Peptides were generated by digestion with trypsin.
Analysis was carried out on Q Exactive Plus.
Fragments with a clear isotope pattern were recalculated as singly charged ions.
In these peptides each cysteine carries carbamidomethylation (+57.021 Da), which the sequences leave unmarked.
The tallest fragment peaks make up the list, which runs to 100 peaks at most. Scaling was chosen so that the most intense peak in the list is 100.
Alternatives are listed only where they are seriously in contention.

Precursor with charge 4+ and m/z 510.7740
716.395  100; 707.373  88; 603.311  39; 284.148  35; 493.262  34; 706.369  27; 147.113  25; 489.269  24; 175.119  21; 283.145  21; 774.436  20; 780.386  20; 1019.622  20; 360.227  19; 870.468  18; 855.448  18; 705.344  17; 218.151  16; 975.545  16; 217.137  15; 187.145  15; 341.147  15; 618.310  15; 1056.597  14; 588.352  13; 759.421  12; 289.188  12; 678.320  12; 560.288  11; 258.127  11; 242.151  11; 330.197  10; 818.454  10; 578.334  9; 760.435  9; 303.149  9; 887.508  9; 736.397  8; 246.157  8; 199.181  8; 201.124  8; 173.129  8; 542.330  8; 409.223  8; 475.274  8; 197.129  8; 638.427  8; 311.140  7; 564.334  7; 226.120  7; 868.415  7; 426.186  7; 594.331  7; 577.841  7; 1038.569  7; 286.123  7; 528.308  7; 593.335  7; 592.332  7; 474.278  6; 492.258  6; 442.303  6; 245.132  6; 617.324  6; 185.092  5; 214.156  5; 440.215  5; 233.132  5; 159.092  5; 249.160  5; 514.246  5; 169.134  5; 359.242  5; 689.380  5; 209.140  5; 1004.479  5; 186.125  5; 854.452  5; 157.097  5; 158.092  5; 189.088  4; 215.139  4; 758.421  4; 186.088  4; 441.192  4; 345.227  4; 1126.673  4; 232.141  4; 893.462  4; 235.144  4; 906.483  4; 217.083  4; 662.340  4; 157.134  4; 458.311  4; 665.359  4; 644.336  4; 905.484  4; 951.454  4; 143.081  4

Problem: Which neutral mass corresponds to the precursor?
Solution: 2039.067 Da = 4 × (m/z − 1.00728).

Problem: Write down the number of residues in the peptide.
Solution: 18 residues long.

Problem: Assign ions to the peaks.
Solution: 147.113 [y1 +K], 218.151 [y2 +A], 289.188 [y3 +A], 360.227 [y4 +A], 489.269 [y5 +E], 618.310 [y6 +E], 705.344 [y7 +S], 868.415 [y8 +Y], 242.151 [b2 +QL], 201.124 [y2-NH3], 475.274 [b4-NH3], 588.352 [b5-NH3], 1056.597 [b9-NH3], 528.308 [b9-H2O++], 577.841 [b10-H2O++], 578.334 [b10-NH3++], 214.156 [a2], 341.147 [internal PQD], 440.215 [internal PQDV]

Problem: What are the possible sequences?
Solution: QLIHLKPQDVYSEEAAAK
Assignment confidence: almost certain

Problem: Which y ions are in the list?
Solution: y1, y2, y3, y4, y5, y6, y7 and y8.

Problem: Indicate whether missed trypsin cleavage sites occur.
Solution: The peptide contains none.

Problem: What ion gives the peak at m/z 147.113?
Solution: The ion observed at m/z 147.113 is y1. It represents the last residue (K), charge 1+.